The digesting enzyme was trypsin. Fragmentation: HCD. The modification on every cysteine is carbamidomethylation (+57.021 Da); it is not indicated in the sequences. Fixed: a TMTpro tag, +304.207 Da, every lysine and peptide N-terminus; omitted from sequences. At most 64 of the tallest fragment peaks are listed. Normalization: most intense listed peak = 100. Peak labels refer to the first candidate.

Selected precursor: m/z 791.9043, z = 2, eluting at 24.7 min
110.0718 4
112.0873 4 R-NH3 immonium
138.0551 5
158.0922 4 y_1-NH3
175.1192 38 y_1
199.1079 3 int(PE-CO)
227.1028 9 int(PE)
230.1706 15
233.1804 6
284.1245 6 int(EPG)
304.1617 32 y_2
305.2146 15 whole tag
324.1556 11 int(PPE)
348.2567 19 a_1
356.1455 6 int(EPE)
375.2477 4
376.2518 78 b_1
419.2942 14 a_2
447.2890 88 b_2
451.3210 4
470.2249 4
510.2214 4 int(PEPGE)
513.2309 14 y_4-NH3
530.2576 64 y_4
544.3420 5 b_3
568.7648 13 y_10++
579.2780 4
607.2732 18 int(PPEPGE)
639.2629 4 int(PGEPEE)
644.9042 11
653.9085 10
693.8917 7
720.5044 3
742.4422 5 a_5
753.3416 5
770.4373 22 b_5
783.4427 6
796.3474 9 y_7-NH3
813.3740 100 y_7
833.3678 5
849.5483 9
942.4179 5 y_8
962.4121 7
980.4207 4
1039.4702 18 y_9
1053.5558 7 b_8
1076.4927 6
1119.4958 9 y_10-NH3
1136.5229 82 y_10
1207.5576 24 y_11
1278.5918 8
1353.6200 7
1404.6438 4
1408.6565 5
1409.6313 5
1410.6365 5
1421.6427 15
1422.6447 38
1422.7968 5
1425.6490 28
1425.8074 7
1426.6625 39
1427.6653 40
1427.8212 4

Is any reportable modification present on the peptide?
No, none to report.

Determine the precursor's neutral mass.
1581.794 Da [(m/z − 1.00728) × 2].

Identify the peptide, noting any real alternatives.
AAPPEPGEPEER [confident, 99%]